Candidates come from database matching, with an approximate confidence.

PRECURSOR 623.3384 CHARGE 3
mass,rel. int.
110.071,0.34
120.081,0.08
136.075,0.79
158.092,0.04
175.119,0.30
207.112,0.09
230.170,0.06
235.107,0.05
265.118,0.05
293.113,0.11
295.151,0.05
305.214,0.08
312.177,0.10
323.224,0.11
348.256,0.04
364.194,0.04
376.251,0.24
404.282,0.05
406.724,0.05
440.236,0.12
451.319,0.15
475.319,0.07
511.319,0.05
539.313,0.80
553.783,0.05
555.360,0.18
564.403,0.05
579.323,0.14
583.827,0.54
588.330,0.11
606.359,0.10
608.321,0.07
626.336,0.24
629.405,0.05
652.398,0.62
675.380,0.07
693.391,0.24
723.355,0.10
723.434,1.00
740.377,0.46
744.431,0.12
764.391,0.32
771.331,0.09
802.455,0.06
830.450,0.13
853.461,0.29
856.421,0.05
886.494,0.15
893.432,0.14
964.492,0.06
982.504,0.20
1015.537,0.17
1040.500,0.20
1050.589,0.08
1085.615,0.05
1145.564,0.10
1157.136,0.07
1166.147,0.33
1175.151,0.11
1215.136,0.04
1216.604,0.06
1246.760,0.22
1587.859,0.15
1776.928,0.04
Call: [TMTpro]-AYIAYELNSVQHR
Match confidence: almost certain
Next best: nothing close
PTMs: a TMTpro tag on the N-terminus
Formula: C78[13C]7H131N21[15N]2O24
Calculated monoisotopic mass: 1866.9913 Da
Mass error: +1.1 ppm
Explained intensity: 61%
Protein match: Acetyl-CoA carboxylase 1 (Acaca, Q5SWU9)
Protein positions: 1156-1168
Measured neutral mass: 1866.993 Da
Residues whose order the peaks leave open: S9-V10
Peak labels:
110.071	H immonium
136.075	Y immonium
158.092	y1-NH3
175.119	y1
207.112	internal AY-CO
235.107	internal AY
265.118	internal YE-CO
293.113	internal YE
295.151	y2-NH3
305.214	cleaved tag
312.177	y2
348.256	a1
376.251	b1
440.236	y3
511.319	a2
539.313	b2
608.321	y5-H2O
626.336	y5
652.398	b3
723.355	y6-NH3
723.434	b4
740.377	y6
853.461	y7
886.494	b5
964.492	y8-H2O
982.504	y8
1015.537	b6
1145.564	y9
1216.604	y10

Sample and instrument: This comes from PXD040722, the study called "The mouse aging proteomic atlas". Organism: Mus musculus. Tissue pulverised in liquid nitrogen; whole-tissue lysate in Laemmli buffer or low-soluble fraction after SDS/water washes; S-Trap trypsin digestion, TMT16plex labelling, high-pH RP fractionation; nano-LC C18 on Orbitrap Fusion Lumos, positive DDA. The sample: strain: C57BL/6J; genotype: wild type; mixed in run: ages 6, 15, 24 and 30 months. The protease here was trypsin. Acquisition instrument: Orbitrap Fusion Lumos.